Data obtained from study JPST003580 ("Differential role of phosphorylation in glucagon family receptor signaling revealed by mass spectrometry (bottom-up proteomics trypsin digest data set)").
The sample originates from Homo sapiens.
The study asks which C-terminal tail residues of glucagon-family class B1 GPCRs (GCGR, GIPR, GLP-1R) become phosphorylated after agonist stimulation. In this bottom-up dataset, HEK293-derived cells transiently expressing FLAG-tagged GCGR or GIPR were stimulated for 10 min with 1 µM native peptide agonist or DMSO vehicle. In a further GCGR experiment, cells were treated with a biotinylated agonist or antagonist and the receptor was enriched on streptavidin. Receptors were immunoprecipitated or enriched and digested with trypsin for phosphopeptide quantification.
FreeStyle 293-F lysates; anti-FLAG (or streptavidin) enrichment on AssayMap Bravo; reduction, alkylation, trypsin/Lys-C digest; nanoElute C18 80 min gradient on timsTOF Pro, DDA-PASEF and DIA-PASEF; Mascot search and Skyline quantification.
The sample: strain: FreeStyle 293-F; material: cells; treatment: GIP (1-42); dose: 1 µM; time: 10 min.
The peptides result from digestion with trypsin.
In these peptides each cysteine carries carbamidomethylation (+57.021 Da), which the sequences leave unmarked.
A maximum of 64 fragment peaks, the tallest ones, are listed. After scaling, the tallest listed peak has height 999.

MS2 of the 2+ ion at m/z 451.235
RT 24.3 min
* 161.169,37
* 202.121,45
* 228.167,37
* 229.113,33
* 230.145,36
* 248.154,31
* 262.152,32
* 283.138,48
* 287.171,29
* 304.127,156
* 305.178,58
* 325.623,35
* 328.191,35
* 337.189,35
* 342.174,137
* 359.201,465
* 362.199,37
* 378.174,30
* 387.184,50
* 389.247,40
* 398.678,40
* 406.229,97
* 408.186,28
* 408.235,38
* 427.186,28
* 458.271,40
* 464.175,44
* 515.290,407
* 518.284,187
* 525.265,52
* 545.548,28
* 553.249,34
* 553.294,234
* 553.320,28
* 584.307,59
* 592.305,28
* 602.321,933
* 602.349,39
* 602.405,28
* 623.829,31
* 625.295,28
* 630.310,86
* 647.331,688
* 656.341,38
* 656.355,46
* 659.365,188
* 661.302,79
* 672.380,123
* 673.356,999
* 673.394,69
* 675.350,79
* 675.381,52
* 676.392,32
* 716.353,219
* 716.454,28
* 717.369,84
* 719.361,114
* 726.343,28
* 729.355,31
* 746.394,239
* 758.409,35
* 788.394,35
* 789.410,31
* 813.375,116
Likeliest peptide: DLASGVPSR
Reliability: high
Molecular formula: C37H64N12O14
Calculated mass: 900.4665 Da
Share of listed intensity explained: 44%
Bonds covered: 6 of 8
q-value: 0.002
Specificity: one end was not made by the enzyme
What each peak is:
* 161.169,37 ?
* 202.121,45 ?
* 228.167,37 ?
* 229.113,33 b2
* 230.145,36 ?
* 248.154,31 ?
* 262.152,32 y2
* 283.138,48 ?
* 287.171,29 ?
* 304.127,156 ?
* 305.178,58 ?
* 325.623,35 ?
* 328.191,35 ?
* 337.189,35 ?
* 342.174,137 y3-NH3
* 359.201,465 y3
* 362.199,37 ?
* 378.174,30 ?
* 387.184,50 b4
* 389.247,40 ?
* 398.678,40 ?
* 406.229,97 ?
* 408.186,28 ?
* 408.235,38 ?
* 427.186,28 ?
* 458.271,40 y4
* 464.175,44 ?
* 515.290,407 y5
* 518.284,187 ?
* 525.265,52 b6-H2O
* 545.548,28 ?
* 553.249,34 ?
* 553.294,234 ?
* 553.320,28 ?
* 584.307,59 y6-H2O
* 592.305,28 ?
* 602.321,933 y6
* 602.349,39 ?
* 602.405,28 ?
* 623.829,31 ?
* 625.295,28 ?
* 630.310,86 ?
* 647.331,688 ?
* 656.341,38 ?
* 656.355,46 ?
* 659.365,188 ?
* 661.302,79 ?
* 672.380,123 ?
* 673.356,999 y7
* 673.394,69 ?
* 675.350,79 ?
* 675.381,52 ?
* 676.392,32 ?
* 716.353,219 ?
* 716.454,28 ?
* 717.369,84 ?
* 719.361,114 ?
* 726.343,28 ?
* 729.355,31 ?
* 746.394,239 ?
* 758.409,35 ?
* 788.394,35 ?
* 789.410,31 ?
* 813.375,116 ?